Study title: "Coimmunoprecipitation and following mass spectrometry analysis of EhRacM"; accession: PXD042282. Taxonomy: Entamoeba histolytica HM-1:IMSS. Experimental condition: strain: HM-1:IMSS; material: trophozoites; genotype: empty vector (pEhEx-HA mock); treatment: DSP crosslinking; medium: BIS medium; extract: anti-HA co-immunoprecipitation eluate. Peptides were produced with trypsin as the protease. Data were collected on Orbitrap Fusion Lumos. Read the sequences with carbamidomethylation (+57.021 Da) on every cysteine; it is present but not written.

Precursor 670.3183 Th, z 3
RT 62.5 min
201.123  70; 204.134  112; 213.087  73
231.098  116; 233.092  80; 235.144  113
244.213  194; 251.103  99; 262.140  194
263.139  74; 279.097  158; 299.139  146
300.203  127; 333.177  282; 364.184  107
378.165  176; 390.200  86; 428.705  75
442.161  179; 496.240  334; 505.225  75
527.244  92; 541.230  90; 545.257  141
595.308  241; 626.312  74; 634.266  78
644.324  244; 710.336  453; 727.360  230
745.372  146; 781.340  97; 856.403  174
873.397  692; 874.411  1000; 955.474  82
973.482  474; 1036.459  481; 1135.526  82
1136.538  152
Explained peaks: 262.140 y2 +DK | 333.177 y3 +A | 496.240 y4 +Y | 595.308 y5 +V | 710.336 y6 +D | 873.397 y7 +Y | 1036.459 y8 +Y | 1135.526 y9 +V | 545.257 b5 | 644.324 b6 +V | 745.372 b7 +T | 874.411 b8 +E | 973.482 b9 +V | 1136.538 b10 +Y | 527.244 b5-H2O | 626.312 b6-H2O | 727.360 b7-H2O | 364.184 b7-H2O++ | 856.403 b8-H2O | 428.705 b8-H2O++ | 955.474 b9-H2O | 201.123 internal-TV | 213.087 internal-ET-H2O | 231.098 internal-ET | 235.144 internal-VY-CO | 263.139 internal-VY | 378.165 internal-YDV | 442.161 internal-YYD | 541.230 internal-VYYD
Top hit: KGEETVTEVYYDVYADK
Reliability: 99%
Mods: none
Formula: C90H133N19O33
Monoisotopic mass: 2007.9313 Da
Explained intensity: 84%
Bonds covered: 11 of 16
Protein: Nuclease domain containing protein (EHI_101240, C4M8B5)
Measured neutral mass: 2007.933 Da
Order not fixed by the main ion series: K1-T5, D16-K17
Likely also present: YDDSYHAVFQFEDGEGK (3+, m/z 669.62): 204.134 y2 | 279.097 b2 | 390.200 y4 | 505.225 y5 | 634.266 y6 | 781.340 y7